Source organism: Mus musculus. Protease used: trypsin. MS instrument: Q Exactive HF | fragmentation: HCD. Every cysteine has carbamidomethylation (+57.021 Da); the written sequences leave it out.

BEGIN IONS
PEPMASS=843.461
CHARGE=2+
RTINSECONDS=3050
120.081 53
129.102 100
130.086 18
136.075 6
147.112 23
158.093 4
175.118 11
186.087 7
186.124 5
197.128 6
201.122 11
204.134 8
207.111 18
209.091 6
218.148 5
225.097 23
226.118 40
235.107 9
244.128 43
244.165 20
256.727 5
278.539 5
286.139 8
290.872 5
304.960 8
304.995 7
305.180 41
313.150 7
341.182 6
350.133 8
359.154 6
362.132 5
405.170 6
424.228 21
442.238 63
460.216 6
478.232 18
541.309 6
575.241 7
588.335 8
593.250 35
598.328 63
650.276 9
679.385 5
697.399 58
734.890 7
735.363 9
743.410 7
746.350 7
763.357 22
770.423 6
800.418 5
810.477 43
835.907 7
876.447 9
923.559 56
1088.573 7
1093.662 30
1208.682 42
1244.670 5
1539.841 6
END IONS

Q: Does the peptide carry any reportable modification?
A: Nope.

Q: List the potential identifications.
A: FSDKDGLLIVGVHSAK
Estimated probability: 0.99
Not ruled out: -

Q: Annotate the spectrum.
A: 147.11 (y1 +K) | 218.15 (y2 +A) | 305.18 (y3 +S) | 442.24 (y4 +H) | 541.31 (y5 +V) | 598.33 (y6 +G) | 697.40 (y7 +V) | 810.48 (y8 +I) | 923.56 (y9 +L) | 1093.66 (y11 +GL) | 1208.68 (y12 +D) | 235.11 (b2 +FS) | 350.13 (b3 +D) | 478.23 (b4 +K) | 593.25 (b5 +D) | 650.28 (b6 +G) | 763.36 (b7 +L) | 876.45 (b8 +L) | 1088.57 (b10 +IV) | 1244.67 (b12 +GV) | 734.89 (b14^2+ +HS) | 770.42 (b15^2+ +A) | 129.10 (y1-18) | 130.09 (y1-17) | 201.12 (y2-17) | 424.23 (y4-18) | 679.39 (y7-18) | 460.22 (b4-18) | 575.24 (b5-18) | 207.11 (a2) | 735.36 (a7) | 225.10 (internal-HS) | 244.13 (internal-DK) | 286.14 (internal-DGL) | 359.15 (internal-DKD) | 120.08 (imm(F))

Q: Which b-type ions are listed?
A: b2, b3, b4, b5, b6, b7, b8, b10, b12, b14 and b15.

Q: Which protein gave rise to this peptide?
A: NHL repeat-containing protein 2 (Nhlrc2, Q8BZW8), residues 107 to 122.